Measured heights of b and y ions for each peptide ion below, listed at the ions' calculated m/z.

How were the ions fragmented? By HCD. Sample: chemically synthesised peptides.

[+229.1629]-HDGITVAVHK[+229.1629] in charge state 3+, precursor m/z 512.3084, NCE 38
[
184.118:1 (b1++)
241.632:5 (b2++)
257.171:82 (y2++)
270.142:17 (b3++)
306.705:14 (y3++)
326.684:11 (b4++)
342.224:7 (y4++)
367.229:12 (b1)
376.276:95 (y1)
377.208:40 (b5++)
391.758:2 (y5++)
426.742:12 (b6++)
462.261:6 (b7++)
482.256:21 (b2)
513.335:100 (y2)
539.278:34 (b3)
612.403:27 (y3)
652.362:29 (b4)
683.440:27 (y4)
753.409:32 (b5)
782.509:7 (y5)
852.478:15 (b6)
883.556:3 (y6)
923.515:23 (b7)
1022.583:6 (b8)
]

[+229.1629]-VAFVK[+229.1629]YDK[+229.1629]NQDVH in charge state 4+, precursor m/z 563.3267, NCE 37
[
156.077:84 (y1)
255.145:20 (y2)
329.239:7 (b1)
370.172:1 (y3)
400.276:6 (b2)
502.339:9 (b5++)
547.011:6 (b8+++)
547.344:16 (b3)
583.871:2 (b6++)
585.025:6 (b9+++)
627.712:4 (b10+++)
641.384:11 (b7++)
646.413:3 (b4)
666.054:100 (b11+++)
699.077:10 (b12+++)
969.531:2 (y6)
]

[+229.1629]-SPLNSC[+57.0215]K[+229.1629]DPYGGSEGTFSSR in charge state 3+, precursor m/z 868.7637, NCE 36
[
175.119:9 (y1)
262.151:2 (y2)
317.202:28 (b1)
349.183:2 (y3)
496.251:3 (y4)
527.339:5 (b3)
597.299:2 (y5)
623.355:7 (b7++)
641.382:7 (b4)
654.321:14 (y6)
680.868:100 (b8++)
728.414:2 (b5)
729.395:2 (b9++)
783.363:2 (y7)
810.926:4 (b10++)
839.437:3 (b11++)
858.923:2 (y14++)
867.948:3 (b12++)
870.395:2 (y8)
888.445:3 (b6)
911.464:2 (b13++)
927.417:4 (y9)
938.938:2 (y15++)
975.985:3 (b14++)
982.455:3 (y16++)
984.438:11 (y10)
1004.496:2 (b15++)
1039.476:4 (y17++)
1055.020:2 (b16++)
1096.018:1 (y18++)
1144.544:14 (y19++)
1147.501:3 (y11)
1215.586:5 (b19++)
1244.554:74 (y12)
1359.581:3 (y13)
]

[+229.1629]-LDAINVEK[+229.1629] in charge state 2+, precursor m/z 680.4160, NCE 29
[
343.254:39 (b1)
376.276:52 (y1)
458.281:100 (b2)
505.318:28 (y2)
529.318:33 (b3)
604.387:13 (y3)
642.402:51 (b4)
718.430:56 (y4)
756.445:28 (b5)
831.514:30 (y5)
855.514:29 (b6)
902.551:87 (y6)
984.556:37 (b7)
1017.578:43 (y7)
]

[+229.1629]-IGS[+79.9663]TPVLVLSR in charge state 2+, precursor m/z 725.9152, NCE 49
[
175.119:100 (y1)
262.151:19 (y2)
343.254:41 (b1)
375.235:19 (y3)
400.276:35 (b2)
474.303:12 (y4)
587.388:11 (y5)
686.456:7 (y6)
783.509:15 (y7)
864.443:4 (b6)
884.556:3 (y8)
]